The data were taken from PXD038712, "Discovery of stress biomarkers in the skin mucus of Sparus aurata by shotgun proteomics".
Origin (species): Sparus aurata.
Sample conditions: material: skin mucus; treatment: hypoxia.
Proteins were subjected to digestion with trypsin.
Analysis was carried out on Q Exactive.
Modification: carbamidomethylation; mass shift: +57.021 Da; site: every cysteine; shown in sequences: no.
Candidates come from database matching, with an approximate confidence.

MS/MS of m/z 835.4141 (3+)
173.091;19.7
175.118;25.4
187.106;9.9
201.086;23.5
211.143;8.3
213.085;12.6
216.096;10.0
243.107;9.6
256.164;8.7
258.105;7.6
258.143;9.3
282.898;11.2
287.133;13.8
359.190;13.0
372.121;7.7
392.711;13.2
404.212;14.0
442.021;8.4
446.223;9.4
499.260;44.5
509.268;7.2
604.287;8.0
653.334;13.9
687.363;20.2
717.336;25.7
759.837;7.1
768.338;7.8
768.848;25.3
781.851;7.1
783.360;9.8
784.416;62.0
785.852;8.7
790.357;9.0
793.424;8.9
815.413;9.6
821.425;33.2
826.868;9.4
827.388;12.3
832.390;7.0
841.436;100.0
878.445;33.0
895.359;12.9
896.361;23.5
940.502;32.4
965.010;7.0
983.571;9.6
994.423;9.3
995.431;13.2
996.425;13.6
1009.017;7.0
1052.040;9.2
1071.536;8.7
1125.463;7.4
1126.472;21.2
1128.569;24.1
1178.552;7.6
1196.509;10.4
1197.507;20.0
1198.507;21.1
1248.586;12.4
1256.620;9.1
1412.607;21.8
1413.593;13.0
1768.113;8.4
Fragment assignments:
y4: 404.212
y7 +P(+15.99)GL: 687.363
y8 +P: 784.416
y8++: 392.711
y9 +G: 841.436
y10 +V: 940.502
y11 +M: 1071.536
y12 +G: 1128.569
y13 +Q: 1256.620
b5: 499.260
b7 +PG: 653.334
b9 +PA: 821.425
b10 +G: 878.445
b14: 1248.586
b16++ +QG: 717.336
b18++ +MV: 832.390
y2-H2O: 258.143
a9: 793.424
internal DP: 213.085
internal EQ: 258.105
internal PP(+15.99)GLAG: 509.268
Interpretation: GLRGDPGPAGPSGEQGMVGPP(+15.99)GLAGEK
Reliability: fairly confident, 90%
Molecular formula: C105H170N32O37S
Calculated mass: 2503.2125 Da
Backbone bonds with an ion: 12 of 26
Protein match: Collagen, type I, alpha 2 (COL1A2, A0A671TPX8)
Residues: 811-837
Residues whose order the peaks leave open: G1-D5, P6-G7, P8-A9, P11-E14, P21-L23, A24-K27